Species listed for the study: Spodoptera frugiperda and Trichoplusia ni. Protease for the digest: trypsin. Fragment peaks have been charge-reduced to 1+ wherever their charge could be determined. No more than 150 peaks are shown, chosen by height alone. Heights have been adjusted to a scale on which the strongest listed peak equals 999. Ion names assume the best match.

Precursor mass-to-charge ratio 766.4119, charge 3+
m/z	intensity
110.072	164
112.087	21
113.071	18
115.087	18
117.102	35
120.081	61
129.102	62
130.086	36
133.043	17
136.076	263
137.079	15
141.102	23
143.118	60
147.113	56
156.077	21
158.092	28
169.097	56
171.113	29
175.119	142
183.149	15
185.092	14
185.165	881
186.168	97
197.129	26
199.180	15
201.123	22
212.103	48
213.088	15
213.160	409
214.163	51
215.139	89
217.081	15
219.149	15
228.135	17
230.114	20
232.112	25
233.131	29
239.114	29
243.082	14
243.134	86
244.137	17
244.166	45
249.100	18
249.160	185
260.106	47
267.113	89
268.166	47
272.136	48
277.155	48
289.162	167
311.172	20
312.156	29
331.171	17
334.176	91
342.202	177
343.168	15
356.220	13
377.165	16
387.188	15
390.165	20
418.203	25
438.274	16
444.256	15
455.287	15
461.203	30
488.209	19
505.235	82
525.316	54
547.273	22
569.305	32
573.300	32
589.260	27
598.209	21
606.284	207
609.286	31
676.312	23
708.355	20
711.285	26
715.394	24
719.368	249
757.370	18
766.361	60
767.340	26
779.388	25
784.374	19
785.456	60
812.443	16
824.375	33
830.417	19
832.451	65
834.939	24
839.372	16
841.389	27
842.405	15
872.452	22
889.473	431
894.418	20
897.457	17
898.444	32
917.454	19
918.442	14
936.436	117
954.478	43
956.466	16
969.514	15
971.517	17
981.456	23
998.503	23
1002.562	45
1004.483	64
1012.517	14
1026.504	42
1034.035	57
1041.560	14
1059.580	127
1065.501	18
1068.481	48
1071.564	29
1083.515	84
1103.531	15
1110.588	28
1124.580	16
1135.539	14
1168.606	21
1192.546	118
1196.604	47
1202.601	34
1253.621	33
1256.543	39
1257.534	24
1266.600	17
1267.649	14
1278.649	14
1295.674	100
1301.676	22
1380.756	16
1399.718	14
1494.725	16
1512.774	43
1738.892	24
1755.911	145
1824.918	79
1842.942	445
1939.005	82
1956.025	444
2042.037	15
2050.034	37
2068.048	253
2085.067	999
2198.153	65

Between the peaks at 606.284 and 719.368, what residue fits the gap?
The spacing of 113.084 matches leucine or isoleucine (L/I), whose residue mass is 113.084.

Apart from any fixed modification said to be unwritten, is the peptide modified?
No, none.

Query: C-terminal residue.
Arginine, R.

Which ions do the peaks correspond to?
175.119 = y1, 289.162 = y2, 418.203 = y3, 505.235 = y4, 606.284 = y5, 719.368 = y6, 832.451 = y7, 889.473 = y8, 1002.562 = y9, 1059.580 = y10, 1301.676 = y12, 1512.774 = y14, 834.939 = y15++, 1755.911 = y16, 1842.942 = y17, 1956.025 = y18, 2085.067 = y19, 2198.153 = y20, 213.160 = b2, 342.202 = b3, 455.287 = b4, 785.456 = b7, 1110.588 = b10, 1295.674 = b12, 158.092 = y1-NH3, 272.136 = y2-NH3, 488.209 = y4-NH3, 589.260 = y5-NH3, 872.452 = y8-NH3, 1041.560 = y10-H2O, 1738.892 = y16-NH3, 1824.918 = y17-H2O, 1939.005 = y18-NH3, 969.514 = y18-H2O++, 2068.048 = y19-NH3, 1034.035 = y19-H2O++, 1278.649 = b12-NH3, 185.165 = a2, 143.118 = internal-GI-CO, 171.113 = internal-GI, 197.129 = internal-LT-H2O, 201.123 = internal-LS, 212.103 = internal-PN, 215.139 = internal-LT, 217.081 = internal-SE, 228.135 = internal-GIG, 243.134 = internal-IE, 331.171 = internal-SSR, 356.220 = internal-IEL, 444.256 = internal-LSSR, 112.087 = R-NH3 immonium, 186.168 = a2 isotope, 214.163 = b2 isotope, 244.137 = internal-IE isotope

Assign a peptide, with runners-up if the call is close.
VIELSSRPNNQGIGILTSENR
Est. probability: 0.99

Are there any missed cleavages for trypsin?
No missed cleavages.